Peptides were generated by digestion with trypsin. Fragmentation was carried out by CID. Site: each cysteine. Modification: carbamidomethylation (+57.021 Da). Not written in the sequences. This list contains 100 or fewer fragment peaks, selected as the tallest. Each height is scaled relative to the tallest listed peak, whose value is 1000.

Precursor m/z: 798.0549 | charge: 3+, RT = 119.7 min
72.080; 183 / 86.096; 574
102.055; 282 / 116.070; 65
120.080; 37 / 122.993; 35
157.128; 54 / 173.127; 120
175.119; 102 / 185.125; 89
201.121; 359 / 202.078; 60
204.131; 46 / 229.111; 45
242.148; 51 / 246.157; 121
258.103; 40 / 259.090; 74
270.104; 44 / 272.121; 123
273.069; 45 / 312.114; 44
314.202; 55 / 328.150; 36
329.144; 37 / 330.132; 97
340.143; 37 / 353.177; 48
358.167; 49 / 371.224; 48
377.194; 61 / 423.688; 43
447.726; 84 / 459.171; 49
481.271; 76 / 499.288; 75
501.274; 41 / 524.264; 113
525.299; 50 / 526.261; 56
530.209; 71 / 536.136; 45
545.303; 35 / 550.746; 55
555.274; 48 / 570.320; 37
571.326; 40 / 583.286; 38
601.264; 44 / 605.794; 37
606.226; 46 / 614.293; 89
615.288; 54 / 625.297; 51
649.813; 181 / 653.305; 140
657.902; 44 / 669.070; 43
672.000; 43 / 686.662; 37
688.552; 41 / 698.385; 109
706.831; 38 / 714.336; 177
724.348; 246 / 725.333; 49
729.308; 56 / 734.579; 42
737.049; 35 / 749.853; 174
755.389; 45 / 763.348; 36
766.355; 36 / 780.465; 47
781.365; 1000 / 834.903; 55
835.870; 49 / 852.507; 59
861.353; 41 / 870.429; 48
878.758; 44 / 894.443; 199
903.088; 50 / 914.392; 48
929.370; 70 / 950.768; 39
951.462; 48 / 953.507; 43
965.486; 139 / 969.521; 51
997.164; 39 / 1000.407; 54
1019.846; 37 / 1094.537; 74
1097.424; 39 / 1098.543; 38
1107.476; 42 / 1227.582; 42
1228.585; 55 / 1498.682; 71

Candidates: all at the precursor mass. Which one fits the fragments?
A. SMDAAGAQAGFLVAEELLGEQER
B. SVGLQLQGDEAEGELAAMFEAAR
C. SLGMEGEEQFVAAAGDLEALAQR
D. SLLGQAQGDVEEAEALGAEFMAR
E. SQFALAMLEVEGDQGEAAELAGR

D: SLLGQAQGDVEEAEALGAEFMAR. Match counts for b and y ions: 1 for A, 6 for B, 2 for C, 22 for D and 2 for E.

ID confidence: almost certain
Assigned peaks: 175.119 y1, 246.157 y2, 377.194 y3, 524.264 y4, 653.305 y5, 724.348 y6, 781.365 y7, 894.443 y8, 447.726 y8²⁺, 965.486 y9, 1094.537 y10, 583.286 y11²⁺, 201.121 b2, 314.202 b3, 371.224 b4, 499.288 b5, 570.320 b6, 698.385 b7, 870.429 b9, 1098.543 b11, 1227.582 b12, 1498.682 b15, 763.348 y7-H2O, 481.271 b5-H2O, 173.127 a2, 242.148 internal-ALG, 259.090 internal-EE, 459.171 internal-EEAE, 72.080 immonium V, 86.096 immonium L/I, 102.055 immonium E, 120.080 immonium F, 1228.585 b12 isotope